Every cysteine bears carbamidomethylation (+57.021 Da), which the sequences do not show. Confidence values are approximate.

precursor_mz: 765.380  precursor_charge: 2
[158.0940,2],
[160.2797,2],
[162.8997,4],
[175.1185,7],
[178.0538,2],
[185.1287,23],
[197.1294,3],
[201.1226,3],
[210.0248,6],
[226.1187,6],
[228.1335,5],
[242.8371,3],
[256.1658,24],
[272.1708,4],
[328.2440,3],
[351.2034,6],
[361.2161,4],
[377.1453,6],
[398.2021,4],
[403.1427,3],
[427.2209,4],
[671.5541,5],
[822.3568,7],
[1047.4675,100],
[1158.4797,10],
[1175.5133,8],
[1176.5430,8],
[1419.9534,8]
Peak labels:
1047.4675  y9
256.1658  b3
185.1287  b2
175.1185  y1
822.3568  y7
226.1187  internal-QP
228.1335  internal-VQ
272.1708  y2
158.0940  y1-NH3
Suggested sequence: IAAVQPQSSMMNPR 99%
PTMs: none

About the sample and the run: The study asks how the proteome of the anoxia-tolerant crucian carp responds to anoxia and reoxygenation. Brain, heart and liver from fish kept in normoxia, five days of anoxia, or five days of anoxia plus one day of reoxygenation (six fish per group) were analysed by label-free proteomics. Tissue lysis, acetone precipitation, reduction and alkylation, trypsin digestion, ZipTip C18 cleanup; nano-LC on a 50 cm PepMap C18 column with a Q Exactive, data-dependent top-10 HCD, label-free quantification. Conditions of this sample: organism: Carassius carassius. The protease here was trypsin. Analysis was carried out on Q Exactive.